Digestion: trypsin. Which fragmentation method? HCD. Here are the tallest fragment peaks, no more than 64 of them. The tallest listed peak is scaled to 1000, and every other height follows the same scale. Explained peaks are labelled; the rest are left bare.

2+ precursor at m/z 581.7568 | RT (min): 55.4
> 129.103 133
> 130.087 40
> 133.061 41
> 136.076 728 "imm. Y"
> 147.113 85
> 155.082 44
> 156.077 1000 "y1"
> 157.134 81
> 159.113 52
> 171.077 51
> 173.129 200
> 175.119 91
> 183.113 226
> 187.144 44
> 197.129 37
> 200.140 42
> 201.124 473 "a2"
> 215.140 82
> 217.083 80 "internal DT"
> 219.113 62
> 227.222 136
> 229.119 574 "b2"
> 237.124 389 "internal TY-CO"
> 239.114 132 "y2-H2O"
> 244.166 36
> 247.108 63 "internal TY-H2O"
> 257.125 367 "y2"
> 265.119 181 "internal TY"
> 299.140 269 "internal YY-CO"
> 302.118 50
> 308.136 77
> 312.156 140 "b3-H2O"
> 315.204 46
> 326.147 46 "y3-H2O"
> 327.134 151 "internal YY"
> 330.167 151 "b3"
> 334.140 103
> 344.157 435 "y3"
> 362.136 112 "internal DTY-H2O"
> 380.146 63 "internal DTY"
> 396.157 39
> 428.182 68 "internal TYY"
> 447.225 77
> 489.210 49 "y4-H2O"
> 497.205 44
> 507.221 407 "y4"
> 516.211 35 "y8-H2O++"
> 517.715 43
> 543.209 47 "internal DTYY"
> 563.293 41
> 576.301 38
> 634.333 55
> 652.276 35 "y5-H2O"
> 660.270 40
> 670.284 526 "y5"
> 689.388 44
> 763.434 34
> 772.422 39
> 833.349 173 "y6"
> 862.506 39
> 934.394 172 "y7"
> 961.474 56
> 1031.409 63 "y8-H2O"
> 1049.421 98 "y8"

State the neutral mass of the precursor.
By the relation M = (m/z − 1.00728) × 2, M is 1161.499 Da.

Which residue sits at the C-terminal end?
Histidine, H.

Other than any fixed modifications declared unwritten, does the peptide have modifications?
Modifications to report: none.

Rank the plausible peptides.
1. LDTYYYSTH - 0.99

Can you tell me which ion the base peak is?
The peak at m/z 156.077 is assigned to y1, which represents the last residue (H), charge 1+.

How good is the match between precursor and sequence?
Calculated m/z: 581.7562; error: +1.0 ppm.